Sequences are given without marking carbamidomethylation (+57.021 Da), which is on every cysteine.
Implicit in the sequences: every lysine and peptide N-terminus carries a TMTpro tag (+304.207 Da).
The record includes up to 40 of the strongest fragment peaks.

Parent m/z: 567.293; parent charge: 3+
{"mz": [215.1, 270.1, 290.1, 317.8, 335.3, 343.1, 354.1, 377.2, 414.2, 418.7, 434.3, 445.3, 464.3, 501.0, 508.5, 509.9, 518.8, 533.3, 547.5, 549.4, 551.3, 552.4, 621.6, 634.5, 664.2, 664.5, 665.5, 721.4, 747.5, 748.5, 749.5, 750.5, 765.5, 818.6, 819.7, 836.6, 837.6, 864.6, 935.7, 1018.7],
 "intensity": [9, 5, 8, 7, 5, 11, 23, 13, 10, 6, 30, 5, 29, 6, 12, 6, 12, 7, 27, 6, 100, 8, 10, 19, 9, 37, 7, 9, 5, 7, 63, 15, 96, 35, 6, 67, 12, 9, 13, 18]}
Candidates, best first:
#1 ELSDSVTLSSSDR | 0.99
Modified residues: only the fixed ones
Intensity explained: 83%
Cleavages seen: 10 of 12
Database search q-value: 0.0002
Taxon: Homo sapiens
Annotation: b3²⁺ = 317.8, y3 = 377.2, b1 = 434.3, y4 = 464.3, b7-H2O²⁺ = 509.9, b7²⁺ = 518.8, y5-H2O = 533.3, b2 = 547.5, y5 = 551.3, y5+i = 552.4, b3 = 634.5, y6 = 664.5, y6+i = 665.5, y7-H2O = 747.5, y7-NH3 = 748.5, b4 = 749.5, b4+i = 750.5, y7 = 765.5, b5-H2O = 818.6, b5-H2O+i = 819.7, b5 = 836.6, b5+i = 837.6, y8 = 864.6, b6 = 935.7, b7-H2O = 1018.7

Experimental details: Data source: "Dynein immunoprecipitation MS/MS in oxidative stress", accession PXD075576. The sample was prepared from Homo sapiens. The study examines how oxidative stress triggers dynein-driven perinuclear clustering of organelles and whether this changes dynein's protein interactions. Dynein was immunoprecipitated from human cells under oxidative stress and control conditions, and co-precipitated proteins were quantified by TMT multiplexing. Enzyme used for proteolysis: trypsin. Fragmentation: HCD; instrument: Orbitrap Eclipse. Expect fragment mass errors of up to 0.5 m/z.